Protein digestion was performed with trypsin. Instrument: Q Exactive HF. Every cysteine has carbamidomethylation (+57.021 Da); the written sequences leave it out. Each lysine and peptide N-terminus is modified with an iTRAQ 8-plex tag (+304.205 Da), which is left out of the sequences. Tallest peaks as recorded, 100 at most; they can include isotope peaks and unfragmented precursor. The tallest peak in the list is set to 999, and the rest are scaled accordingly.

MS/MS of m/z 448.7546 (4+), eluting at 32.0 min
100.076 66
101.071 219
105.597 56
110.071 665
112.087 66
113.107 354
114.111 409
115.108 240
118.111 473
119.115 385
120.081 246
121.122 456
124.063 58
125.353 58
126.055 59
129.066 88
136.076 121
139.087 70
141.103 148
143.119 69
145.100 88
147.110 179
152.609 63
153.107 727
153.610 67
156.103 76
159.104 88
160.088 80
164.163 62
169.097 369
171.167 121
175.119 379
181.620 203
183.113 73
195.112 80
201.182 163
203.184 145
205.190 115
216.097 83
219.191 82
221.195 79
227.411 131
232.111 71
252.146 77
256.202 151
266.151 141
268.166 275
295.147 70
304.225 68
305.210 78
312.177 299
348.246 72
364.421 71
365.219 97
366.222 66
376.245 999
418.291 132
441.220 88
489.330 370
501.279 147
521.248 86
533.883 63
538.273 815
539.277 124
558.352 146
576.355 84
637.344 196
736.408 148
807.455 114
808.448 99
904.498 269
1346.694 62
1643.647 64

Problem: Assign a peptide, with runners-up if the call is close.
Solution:
* ALSSQPPAVVPEHR (confidence 0.99)

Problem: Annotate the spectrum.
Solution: 175.12 is y1; 312.18 is y2; 441.22 is y3; 538.27 is y4; 637.34 is y5; 736.41 is y6; 904.50 is y8; 501.28 is y9^2+; 376.25 is b1; 489.33 is b2; 295.15 is y2-17; 521.25 is y4-17; 558.35 is b3-18; 141.10 is int(PA-28); 169.10 is int(PA); 195.11 is int(PP); 216.10 is int(SQ); 266.15 is int(PPA); 268.17 is int(PAV); 365.22 is int(PPAV); 101.07 is Q immonium; 110.07 is H immonium; 112.09 is R-17 immonium; 305.21 is intact tag; 113.11 is reporter ion; 114.11 is reporter ion; 115.11 is reporter ion; 118.11 is reporter ion; 119.12 is reporter ion; 121.12 is reporter ion; 539.28 is y4 isotope

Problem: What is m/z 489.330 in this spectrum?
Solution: Peak at m/z 489.330, assigned b2: the first 2 residues (AL), charge 1+.

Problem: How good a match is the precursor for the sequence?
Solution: Theory gives m/z 448.7559; the error is then -2.9 ppm.

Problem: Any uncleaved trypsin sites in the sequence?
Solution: Missed sites: 0.